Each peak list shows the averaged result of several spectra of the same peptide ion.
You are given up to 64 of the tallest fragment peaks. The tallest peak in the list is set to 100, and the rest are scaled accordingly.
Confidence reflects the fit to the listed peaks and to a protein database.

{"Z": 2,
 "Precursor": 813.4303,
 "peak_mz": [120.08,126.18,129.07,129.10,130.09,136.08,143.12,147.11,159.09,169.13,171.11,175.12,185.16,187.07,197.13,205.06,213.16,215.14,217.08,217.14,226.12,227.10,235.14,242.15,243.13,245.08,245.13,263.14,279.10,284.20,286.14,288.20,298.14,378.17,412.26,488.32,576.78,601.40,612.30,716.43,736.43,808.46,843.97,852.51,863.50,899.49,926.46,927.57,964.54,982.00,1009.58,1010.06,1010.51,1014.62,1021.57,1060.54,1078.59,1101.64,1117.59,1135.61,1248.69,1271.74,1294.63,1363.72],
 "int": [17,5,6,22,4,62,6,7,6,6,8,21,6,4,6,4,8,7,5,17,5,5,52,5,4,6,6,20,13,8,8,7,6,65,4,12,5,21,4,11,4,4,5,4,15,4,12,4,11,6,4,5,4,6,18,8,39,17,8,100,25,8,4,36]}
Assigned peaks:
y1	175.12
y2	288.20
y4	488.32
y5	601.40
y6	716.43
y7	863.50
y8	964.54
y9	1021.57
y10	1078.59
y11	1135.61
y12	1248.69
y13	1363.72
b2	263.14
b3	378.17
y11-H2O	1117.59
b2-H2O	245.13
a2	235.14
internal LG-CO	143.12
internal LG	171.11
internal YD	279.10
internal DLG	286.14
imm F	120.08
imm Y	136.08
Possible identities:
  VYDLGGGTFDISILR	high
Mods: none; Chemical formula: C74H116N18O23; Monoisotopic mass: 1624.8461 Da; Backbone bonds with an ion: 12 of 14; Protein: Chaperone protein HscA (hscA, P0A6Z1); Stretches of unproven order: V1-Y2, S12-I13

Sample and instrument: Sampled organism(s): Escherichia coli. The fragmentation method was HCD.